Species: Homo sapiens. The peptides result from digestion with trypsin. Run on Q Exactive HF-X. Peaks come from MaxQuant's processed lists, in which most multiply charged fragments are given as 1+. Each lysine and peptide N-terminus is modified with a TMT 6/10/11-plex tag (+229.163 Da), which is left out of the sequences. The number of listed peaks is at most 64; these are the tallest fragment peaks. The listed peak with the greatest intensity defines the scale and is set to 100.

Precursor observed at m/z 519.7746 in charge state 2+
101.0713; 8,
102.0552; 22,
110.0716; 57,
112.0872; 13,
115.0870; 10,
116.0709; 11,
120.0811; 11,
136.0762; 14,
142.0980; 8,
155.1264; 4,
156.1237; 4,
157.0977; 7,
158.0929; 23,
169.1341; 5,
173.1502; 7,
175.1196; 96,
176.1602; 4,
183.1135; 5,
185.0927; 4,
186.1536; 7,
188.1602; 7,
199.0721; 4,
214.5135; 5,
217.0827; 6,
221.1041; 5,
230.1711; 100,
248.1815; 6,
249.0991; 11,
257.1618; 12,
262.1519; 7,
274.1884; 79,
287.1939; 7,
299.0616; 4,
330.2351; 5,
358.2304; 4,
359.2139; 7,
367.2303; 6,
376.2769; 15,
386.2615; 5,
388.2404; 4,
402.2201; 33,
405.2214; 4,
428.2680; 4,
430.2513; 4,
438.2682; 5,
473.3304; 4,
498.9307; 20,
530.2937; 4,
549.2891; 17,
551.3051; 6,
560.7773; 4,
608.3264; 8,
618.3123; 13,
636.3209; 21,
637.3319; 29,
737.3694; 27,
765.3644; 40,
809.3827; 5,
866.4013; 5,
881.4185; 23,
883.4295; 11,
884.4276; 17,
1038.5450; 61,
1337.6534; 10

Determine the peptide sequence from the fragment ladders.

A precursor at m/z 519.7746 with charge 2+ means a neutral mass of 1037.535 Da.

y series, C-terminal residue first, counted from water plus a proton (19.018):
y1 175.1196: +156.1018 = R
y2 274.1884: +99.0688 = V
y(n) 637.3319: +363.1435 = unidentified residues
MH+ - last y ion: 401.21 = a gap that may be D + G, after taking off the terminal +229.16 (this step gives no order)

Reading from the N-terminal end, the b series starts at a proton (1.007):
b1 287.1939: +286.1866 = G with the terminal +229.16
b2 402.2201: +115.0262 = D
b3 549.2891: +147.0690 = F
b4 636.3209: +87.0318 = S
b5 765.3644: +129.0435 = E
Subtract the last b ion from the whole peptide (MH+, less water): 255.17 = a gap that may be R + V (this step gives no order)

For the matched peptide, GDFSEVR, the calculated mass is 1037.534 Da.

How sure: strong, 95%
Peaks accounted for:
102.0552,imm. E
112.0872,imm. R-NH3
120.0811,imm. F
158.0929,y1-NH3
175.1196,y1
230.1711,cleaved tag
257.1618,y2-NH3
274.1884,y2
287.1939,b1
402.2201,b2
549.2891,b3
608.3264,a4
618.3123,b4-H2O
636.3209,b4
637.3319,y5
737.3694,a5
765.3644,b5
1038.5450,prec